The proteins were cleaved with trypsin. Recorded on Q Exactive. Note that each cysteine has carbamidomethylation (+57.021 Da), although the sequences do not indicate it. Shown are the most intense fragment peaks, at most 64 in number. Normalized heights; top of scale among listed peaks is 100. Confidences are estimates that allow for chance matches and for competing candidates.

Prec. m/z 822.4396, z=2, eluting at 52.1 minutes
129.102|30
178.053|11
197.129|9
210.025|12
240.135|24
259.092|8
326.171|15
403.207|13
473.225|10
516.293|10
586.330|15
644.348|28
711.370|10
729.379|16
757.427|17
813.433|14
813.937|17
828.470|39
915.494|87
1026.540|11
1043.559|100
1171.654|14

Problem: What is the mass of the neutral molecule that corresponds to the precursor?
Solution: The neutral mass is 1642.865 Da, from (m/z − 1.00728) × 2.

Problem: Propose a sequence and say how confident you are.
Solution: LTEEKQSAIQLNNR - secure, 99%

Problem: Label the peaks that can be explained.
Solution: {"403.207": "y3", "516.293": "y4", "644.348": "y5", "757.427": "y6", "828.470": "y7", "915.494": "y8", "1043.559": "y9", "1171.654": "y10", "586.330": "y10++", "473.225": "b4", "729.379": "b6", "1026.540": "y9-NH3", "197.129": "b2-H2O", "326.171": "b3-H2O", "711.370": "b6-H2O", "813.433": "prec-H2O++", "813.937": "prec-NH3++", "259.092": "int EE"}